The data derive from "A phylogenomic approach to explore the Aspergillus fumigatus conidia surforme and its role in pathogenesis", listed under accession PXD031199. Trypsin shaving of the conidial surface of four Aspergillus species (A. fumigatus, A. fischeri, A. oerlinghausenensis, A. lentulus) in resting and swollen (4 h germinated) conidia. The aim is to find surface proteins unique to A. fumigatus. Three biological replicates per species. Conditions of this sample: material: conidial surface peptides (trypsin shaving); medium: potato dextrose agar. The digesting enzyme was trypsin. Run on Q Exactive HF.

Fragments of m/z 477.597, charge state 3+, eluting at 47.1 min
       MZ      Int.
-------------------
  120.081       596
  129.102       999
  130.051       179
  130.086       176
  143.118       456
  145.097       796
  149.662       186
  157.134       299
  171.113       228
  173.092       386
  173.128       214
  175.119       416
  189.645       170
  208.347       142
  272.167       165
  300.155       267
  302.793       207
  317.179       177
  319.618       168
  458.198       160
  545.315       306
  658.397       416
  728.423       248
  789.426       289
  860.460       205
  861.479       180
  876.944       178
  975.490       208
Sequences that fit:
1. TAVALDAMLNQKR - 0.99
Modified residues: none | Calculated monoisotopic mass: 1429.7711 Da | Share of listed intensity explained: 39% | Bond coverage: 7 of 12 | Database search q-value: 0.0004 | Order taken from the database: T1-A2, V3-L5, N10-K12
Fragment annotation:
ion	m/z
a2	145.097
b2	173.092
y1	175.119
int ALD	300.155
y4	545.315
y5	658.397
y6	789.426
y7	860.460
y8	975.490